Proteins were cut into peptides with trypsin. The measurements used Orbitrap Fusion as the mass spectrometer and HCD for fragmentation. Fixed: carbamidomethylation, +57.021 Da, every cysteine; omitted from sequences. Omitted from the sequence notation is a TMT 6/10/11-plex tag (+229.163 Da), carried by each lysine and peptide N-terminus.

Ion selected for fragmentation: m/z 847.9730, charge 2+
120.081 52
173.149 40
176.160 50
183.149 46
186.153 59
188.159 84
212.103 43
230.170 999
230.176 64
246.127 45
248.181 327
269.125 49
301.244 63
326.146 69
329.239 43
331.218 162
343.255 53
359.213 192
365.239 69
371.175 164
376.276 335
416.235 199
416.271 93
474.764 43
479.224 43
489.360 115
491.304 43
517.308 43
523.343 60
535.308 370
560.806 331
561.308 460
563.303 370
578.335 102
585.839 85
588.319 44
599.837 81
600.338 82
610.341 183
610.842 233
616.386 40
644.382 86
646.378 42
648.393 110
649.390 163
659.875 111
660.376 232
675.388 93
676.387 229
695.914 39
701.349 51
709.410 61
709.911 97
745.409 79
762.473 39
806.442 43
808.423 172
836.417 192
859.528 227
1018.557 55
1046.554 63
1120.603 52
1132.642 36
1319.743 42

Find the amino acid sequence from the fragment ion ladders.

The 2+ precursor ion, m/z 847.9730, has neutral mass 1693.931 Da.

y ladder (C-terminus first), start = water + proton (19.018):
y1 376.276: +357.258 = K(+229.16)
y2 489.360: +113.084 = L/I
y3 649.390: +160.030 = C(+57.02)
y4 762.473: +113.083 = L/I
y5 859.528: +97.055 = P
y7 1132.642: +273.114 = a gap that could be C(+57.02) + L/I, or S + W
From the final y ion to the full peptide (MH+): 562.30 = a gap that could be F + W, or M(+15.99) + W, after taking off the terminal +229.16

b-ion ladder, read starting at the N-terminus, from a single proton (1.007):
b1 359.213: +358.206 = E with the terminal +229.16
b2 416.235: +57.022 = G
b3 563.303: +147.068 = F
b4 676.387: +113.084 = L/I
b5 836.417: +160.030 = C(+57.02)
b7 1046.554: +210.137 = a gap that could be L/I + P
Last b -> MH+ - H2O (whole peptide): 630.37 = residues not identified by this step

The peptide that matches is EGFLCPLCLK, with a calculated mass of 1693.930 Da. These steps cannot tell L from I.

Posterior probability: 99%
Fragment ions:
imm F	120.081
cleaved tag	230.170
a1	331.218
b1	359.213
int(LCP)	371.175
y1	376.276
b2	416.235
y2	489.360
a3	535.308
b3	563.303
a4	648.393
y3	649.390
b4	676.387
y4	762.473
a5	808.423
b5	836.417
y5	859.528
a7	1018.557
b7	1046.554
y7	1132.642